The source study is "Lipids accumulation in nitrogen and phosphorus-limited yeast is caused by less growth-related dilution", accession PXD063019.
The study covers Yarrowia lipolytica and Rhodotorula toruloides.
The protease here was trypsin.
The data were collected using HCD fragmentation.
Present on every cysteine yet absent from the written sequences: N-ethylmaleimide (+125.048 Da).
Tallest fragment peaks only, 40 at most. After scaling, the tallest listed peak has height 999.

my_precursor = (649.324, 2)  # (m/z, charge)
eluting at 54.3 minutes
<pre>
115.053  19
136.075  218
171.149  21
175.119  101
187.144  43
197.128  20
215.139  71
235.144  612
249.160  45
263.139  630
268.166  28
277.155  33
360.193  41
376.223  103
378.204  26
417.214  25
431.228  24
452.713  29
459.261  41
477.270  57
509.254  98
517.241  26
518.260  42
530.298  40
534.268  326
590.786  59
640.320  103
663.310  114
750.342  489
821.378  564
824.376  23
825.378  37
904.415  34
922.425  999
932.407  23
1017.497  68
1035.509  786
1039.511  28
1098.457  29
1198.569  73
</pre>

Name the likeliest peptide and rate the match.
VYLTASEPFDR
Posterior probability: 0.99

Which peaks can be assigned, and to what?
| m/z | ion |
|---|---|
| 136.075 | imm(Y) |
| 175.119 | y_1 |
| 187.144 | internal LT-CO |
| 197.128 | internal LT-H2O |
| 215.139 | internal LT |
| 235.144 | a_2 |
| 249.160 | internal YL-CO |
| 263.139 | b_2 |
| 277.155 | internal YL |
| 360.193 | internal YLT-H2O |
| 376.223 | b_3 |
| 378.204 | internal YLT |
| 452.713 | y_8-H2O^2+ |
| 459.261 | b_4-H2O |
| 477.270 | b_4 |
| 509.254 | y_9-H2O^2+ |
| 517.241 | y_4-NH3 |
| 518.260 | y_9^2+ |
| 530.298 | b_5-H2O |
| 534.268 | y_4 |
| 590.786 | y_10-H2O^2+ |
| 640.320 | parent-H2O^2+ |
| 663.310 | y_5 |
| 750.342 | y_6 |
| 821.378 | y_7 |
| 904.415 | y_8-H2O |
| 922.425 | y_8 |
| 1017.497 | y_9-H2O |
| 1035.509 | y_9 |
| 1198.569 | y_10 |

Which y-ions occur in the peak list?
y1, y4, y5, y6, y7, y8, y9 and y10.

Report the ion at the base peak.
Ion: y_8. m/z: 922.425. Corresponds to the last 8 residues (TASEPFDR), charge 1+.

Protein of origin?
PH domain containing protein (Rt10032_c25g6774, A0A511KQV2, Rhodotorula toruloides), residues 428 to 438; the same sequence is also encoded elsewhere (other genes: 3).

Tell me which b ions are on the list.
b2, b3 and b4.